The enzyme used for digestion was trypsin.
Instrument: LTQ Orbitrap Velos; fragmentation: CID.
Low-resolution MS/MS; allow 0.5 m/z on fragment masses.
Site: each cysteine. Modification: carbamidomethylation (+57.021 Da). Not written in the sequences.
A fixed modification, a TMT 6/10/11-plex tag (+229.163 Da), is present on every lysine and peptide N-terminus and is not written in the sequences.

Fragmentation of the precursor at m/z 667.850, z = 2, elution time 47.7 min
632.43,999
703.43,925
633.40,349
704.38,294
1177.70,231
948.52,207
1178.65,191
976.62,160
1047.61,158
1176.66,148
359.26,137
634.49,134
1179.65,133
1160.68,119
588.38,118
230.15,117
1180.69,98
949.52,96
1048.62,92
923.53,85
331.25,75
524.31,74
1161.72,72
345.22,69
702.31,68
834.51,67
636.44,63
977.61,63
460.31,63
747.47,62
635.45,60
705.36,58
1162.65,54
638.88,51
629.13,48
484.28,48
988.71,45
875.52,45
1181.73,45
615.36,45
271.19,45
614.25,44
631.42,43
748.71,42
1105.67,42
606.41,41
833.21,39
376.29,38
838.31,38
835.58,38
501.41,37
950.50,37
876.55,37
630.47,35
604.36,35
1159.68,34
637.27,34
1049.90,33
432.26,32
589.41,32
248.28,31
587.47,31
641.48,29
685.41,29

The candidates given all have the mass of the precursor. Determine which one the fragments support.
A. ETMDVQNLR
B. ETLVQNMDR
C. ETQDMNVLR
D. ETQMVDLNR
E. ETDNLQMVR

C (ETQDMNVLR). Series b and y, matched ions: 7 for A, 5 for B, 13 for C, 7 for D and 5 for E.

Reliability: 99%
Identified fragments: y5 (632.43), b4 (703.43), y5 iso1 (633.40), b4 iso1 (704.38), b6 (948.52), y8 (976.62), b7 (1047.61), b1 (359.26), b8 (1160.68), b3 (588.38), b6 iso1 (949.52), b7 iso1 (1048.62), a1 (331.25), b8 iso1 (1161.72), b5 (834.51), y8 iso1 (977.61), b2 (460.31), y6 (747.47), y4-17 (484.28), y7 (875.52), y5-17 (615.36), y2-17 (271.19), b5 iso1 (835.58), y4 (501.41), a2 (432.26), b3 iso1 (589.41), b4-18 (685.41)